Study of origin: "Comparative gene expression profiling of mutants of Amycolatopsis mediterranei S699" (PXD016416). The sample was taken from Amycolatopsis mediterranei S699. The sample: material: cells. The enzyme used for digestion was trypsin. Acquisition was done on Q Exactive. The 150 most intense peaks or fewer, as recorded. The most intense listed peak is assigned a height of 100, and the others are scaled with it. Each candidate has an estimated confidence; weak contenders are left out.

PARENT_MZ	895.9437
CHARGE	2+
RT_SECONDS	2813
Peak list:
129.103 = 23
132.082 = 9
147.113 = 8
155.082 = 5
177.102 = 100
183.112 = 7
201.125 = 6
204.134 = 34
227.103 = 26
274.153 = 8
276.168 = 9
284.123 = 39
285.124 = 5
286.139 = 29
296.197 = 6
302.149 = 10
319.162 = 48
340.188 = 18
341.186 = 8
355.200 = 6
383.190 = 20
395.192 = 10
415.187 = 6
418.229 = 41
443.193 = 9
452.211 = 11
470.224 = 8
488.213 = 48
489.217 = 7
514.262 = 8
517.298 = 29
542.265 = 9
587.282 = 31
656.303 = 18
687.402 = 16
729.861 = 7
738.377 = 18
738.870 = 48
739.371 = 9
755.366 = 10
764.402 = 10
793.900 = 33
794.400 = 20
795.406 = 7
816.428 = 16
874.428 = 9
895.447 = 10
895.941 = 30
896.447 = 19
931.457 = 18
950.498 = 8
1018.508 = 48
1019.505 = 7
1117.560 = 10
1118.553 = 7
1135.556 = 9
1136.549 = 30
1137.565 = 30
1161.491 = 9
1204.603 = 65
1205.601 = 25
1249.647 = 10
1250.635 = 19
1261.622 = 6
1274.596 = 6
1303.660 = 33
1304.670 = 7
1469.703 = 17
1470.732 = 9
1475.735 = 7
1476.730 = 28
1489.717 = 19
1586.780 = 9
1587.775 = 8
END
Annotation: 129.10: y1-H2O | 147.11: y1 | 155.08: int(PG) | 177.10: a1 | 204.13: y2 | 274.15: a2 | 284.12: int(PGE) | 285.12: int(PGE) isotope | 286.14: int(GEV) | 302.15: b2 | 319.16: y3 | 383.19: int(PGEV) | 418.23: y4 | 470.22: int(PGEVS) | 488.21: b4 | 489.22: b4 isotope | 517.30: y5 | 587.28: b5 | 656.30: b6-H2O | 687.40: y7 | 755.37: b7-H2O | 793.90: y16++ | 794.40: y16++ isotope | 816.43: y8 | 895.94: prec++ | 896.45: prec++ isotope | 931.46: y9 | 1018.51: y10 | 1019.51: y10 isotope | 1117.56: y11 | 1118.55: y11 isotope | 1161.49: b11 | 1204.60: y12 | 1205.60: y12 isotope | 1274.60: b12 | 1303.66: y13 | 1304.67: y13 isotope | 1489.72: y15 | 1586.78: y16 | 1587.78: y16 isotope
What it could be:
#1 [+57.0215]-FPGEVSVSDEGIVVDGK, probability 80%